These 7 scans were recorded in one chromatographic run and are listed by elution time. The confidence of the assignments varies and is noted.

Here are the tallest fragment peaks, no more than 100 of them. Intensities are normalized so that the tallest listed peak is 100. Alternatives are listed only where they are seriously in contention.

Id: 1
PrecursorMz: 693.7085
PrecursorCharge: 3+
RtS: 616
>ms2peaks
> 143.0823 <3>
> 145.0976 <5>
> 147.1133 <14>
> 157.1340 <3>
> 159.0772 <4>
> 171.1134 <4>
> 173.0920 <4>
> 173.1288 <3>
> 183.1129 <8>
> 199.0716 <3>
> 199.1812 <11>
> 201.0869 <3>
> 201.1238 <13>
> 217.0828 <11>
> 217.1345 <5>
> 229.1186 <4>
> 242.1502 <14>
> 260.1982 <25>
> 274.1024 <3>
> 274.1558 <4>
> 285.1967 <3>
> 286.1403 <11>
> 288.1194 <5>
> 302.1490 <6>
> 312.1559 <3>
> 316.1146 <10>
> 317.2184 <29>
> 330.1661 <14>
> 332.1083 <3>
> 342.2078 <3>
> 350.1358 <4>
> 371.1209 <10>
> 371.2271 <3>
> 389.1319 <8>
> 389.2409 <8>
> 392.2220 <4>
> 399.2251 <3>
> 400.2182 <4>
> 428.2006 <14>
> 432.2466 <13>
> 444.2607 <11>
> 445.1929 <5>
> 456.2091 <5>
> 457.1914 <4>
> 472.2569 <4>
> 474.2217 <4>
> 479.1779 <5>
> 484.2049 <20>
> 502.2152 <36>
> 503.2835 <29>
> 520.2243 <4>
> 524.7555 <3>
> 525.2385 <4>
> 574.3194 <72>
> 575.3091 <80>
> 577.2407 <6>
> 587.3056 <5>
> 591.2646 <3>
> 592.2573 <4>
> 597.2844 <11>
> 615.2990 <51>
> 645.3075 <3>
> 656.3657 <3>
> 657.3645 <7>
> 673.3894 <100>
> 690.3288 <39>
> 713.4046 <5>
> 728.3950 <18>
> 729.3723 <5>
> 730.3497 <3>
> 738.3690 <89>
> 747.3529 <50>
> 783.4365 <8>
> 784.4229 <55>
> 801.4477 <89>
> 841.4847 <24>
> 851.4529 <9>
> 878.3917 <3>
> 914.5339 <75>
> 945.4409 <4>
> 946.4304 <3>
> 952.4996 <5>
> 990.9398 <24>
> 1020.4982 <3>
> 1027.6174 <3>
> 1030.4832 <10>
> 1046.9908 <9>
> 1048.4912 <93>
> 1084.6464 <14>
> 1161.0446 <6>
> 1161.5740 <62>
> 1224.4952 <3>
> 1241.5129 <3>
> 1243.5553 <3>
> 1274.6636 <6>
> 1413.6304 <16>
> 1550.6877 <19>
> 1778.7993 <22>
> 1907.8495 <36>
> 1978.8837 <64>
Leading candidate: unknown
Several fragments fit a peptide of similar m/z: LGPC(+57.02)YVGPFGLLQVAADGIK (3+), giving y1 at 147.1133, b2 at 171.1134, y2 at 260.1982, y3 at 317.2184, y4 at 432.2466, y5 at 503.2835, y6 at 574.3194, y7 at 673.3894, b6 at 690.3288, b7 at 747.3529, y8 at 801.4477, y9 at 914.5339, y10 at 1027.6174, b10 at 1048.4912, b11 at 1161.5740, b12 at 1274.6636

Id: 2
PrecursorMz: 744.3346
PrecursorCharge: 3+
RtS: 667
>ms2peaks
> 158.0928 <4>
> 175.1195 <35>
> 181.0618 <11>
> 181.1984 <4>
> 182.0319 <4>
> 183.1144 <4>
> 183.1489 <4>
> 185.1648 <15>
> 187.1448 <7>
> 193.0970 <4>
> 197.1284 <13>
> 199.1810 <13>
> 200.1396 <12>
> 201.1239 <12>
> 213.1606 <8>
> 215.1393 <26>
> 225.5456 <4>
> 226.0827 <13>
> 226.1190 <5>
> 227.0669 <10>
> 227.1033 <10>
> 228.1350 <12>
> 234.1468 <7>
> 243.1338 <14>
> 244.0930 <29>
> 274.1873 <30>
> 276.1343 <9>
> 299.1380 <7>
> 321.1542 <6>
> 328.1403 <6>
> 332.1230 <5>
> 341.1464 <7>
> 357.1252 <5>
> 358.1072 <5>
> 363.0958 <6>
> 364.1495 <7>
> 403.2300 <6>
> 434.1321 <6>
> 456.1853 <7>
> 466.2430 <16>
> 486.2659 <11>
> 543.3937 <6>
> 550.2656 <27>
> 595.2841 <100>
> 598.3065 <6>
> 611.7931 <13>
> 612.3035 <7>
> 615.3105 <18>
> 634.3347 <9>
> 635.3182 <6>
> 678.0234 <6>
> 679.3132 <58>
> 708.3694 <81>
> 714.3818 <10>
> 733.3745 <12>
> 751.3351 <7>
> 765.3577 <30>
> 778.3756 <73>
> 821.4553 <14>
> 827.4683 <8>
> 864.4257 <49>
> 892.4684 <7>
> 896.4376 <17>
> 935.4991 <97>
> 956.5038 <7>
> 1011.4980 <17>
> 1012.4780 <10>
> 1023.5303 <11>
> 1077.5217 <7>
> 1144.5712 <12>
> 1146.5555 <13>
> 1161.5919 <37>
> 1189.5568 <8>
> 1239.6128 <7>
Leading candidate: no peptide assigned

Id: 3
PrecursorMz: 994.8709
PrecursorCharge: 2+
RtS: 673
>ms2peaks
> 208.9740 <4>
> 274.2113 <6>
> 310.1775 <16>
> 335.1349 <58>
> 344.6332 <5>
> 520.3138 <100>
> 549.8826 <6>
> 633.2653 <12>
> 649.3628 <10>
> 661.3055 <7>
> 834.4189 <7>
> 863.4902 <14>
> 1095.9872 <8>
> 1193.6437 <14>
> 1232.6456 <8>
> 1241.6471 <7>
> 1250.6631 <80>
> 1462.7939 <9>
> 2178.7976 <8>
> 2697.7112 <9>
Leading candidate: unidentified
Several fragments fit a peptide of similar m/z: NGYLMAIAPTSSISILVGTTQTIEPIYK (3+), giving y2 at 310.1775, b3 at 335.1349, y4 at 520.3138, b8 at 834.4189, y7 at 863.4902, y10 at 1193.6437, y11 at 1250.6631

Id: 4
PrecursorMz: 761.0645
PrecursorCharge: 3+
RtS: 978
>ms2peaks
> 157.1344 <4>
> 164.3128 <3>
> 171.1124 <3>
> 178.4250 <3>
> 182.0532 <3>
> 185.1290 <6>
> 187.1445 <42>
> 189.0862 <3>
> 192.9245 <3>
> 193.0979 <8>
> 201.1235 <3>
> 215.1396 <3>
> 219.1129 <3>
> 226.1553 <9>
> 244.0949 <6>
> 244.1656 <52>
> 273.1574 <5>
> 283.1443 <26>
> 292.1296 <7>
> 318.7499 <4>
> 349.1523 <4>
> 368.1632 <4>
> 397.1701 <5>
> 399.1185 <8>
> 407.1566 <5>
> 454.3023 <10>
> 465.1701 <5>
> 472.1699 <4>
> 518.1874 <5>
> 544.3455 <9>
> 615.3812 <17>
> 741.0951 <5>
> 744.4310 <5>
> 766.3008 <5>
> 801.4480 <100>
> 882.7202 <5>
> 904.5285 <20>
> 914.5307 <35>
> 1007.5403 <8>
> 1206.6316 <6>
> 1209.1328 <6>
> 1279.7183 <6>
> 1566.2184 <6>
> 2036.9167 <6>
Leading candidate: unassigned

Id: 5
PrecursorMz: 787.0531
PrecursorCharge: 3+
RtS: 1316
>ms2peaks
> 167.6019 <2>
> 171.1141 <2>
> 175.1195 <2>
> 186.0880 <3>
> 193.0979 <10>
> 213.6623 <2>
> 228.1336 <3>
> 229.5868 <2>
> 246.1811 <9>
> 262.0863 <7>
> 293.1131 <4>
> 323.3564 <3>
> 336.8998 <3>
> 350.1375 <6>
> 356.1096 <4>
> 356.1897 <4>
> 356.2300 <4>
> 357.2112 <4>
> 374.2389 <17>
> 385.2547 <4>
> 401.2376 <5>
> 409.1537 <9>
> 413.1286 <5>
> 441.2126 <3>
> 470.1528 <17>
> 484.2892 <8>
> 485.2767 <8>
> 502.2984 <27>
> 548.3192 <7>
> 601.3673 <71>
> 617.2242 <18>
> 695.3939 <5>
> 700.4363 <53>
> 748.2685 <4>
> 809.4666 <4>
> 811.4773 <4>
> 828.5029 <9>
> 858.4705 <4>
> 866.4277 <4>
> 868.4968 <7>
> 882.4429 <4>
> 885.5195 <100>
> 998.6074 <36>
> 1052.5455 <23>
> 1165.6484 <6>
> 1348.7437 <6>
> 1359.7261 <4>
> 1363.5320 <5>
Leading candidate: unassigned

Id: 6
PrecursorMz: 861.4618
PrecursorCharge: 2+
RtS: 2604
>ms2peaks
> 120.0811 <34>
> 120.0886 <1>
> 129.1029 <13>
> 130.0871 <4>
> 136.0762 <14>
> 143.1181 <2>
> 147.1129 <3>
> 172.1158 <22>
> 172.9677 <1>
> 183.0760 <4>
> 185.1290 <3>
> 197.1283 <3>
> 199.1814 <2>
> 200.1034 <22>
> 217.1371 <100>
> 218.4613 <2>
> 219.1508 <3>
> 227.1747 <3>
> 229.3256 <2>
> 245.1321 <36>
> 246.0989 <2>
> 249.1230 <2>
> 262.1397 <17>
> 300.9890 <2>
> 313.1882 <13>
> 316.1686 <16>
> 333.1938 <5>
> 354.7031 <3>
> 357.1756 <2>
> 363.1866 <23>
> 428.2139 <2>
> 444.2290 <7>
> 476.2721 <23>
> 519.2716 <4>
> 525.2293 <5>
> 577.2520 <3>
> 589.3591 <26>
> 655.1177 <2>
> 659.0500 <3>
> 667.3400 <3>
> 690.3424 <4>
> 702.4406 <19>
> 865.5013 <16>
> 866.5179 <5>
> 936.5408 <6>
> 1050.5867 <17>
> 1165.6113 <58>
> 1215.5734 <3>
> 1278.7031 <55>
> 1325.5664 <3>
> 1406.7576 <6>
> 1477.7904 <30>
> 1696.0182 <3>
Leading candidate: unidentified

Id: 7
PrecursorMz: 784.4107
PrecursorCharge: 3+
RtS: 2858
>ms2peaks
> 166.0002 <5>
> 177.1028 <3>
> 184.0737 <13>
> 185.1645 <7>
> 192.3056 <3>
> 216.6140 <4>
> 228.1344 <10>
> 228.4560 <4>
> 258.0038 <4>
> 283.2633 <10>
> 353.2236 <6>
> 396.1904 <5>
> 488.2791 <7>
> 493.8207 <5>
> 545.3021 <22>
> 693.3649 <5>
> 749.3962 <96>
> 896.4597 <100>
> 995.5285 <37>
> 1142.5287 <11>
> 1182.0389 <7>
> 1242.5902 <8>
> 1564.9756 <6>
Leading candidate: no peptide assigned
Several fragments fit a peptide of similar m/z: GVAANLEEDSVGVIVFGFGNNIK (3+), giving b3 at 228.1344, y4 at 488.2791, y5 at 545.3021, y7 at 749.3962, y8 at 896.4597, y9 at 995.5285, b12 at 1142.5287

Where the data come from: Sample details: organism: Helicobacter pylori. Enzymatic digestion was performed using trypsin.